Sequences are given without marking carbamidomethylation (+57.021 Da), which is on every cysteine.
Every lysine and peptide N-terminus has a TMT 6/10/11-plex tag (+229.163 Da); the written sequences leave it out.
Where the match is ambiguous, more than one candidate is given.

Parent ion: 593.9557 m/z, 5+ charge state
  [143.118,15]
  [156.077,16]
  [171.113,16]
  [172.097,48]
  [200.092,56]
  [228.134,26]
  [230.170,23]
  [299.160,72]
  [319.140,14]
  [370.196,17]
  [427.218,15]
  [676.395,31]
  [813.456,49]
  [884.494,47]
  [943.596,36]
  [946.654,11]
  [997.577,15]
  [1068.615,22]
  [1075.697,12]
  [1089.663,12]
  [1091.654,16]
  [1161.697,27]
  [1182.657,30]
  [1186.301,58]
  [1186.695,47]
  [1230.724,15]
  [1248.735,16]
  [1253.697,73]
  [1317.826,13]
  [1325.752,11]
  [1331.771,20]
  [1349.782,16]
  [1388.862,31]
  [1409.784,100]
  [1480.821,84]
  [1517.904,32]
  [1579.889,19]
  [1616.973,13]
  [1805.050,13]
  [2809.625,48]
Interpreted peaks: y4 (946.654); y5 (1075.697); y7 (1317.826); y8 (1388.862); y9 (1517.904); y10 (1616.973); y12 (1805.050); b4 (943.596); b6 (1161.697); b7 (1248.735); b8 (1349.782); b7-H2O (1230.724); b8-H2O (1331.771); intact tag (230.170)
Top hit: KLQDFASTVEALEEGKKR (confidence 99%)
Mods: only the fixed ones; Calculated monoisotopic mass: 2964.7419 Da; Matched intensity: 23%; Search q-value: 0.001; From protein: Myosin-11 (MYH11, P35749); Residues the ladder does not order: K1-D4, F5-A6, L12-E13, G15-R18

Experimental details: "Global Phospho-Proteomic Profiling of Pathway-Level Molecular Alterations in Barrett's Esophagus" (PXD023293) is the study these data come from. The analysed material came from Homo sapiens. Digest: trypsin. Instrument for these spectra: Q Exactive HF-X. Fragment m/z values are singly charged equivalents where a charge could be assigned, and as recorded otherwise.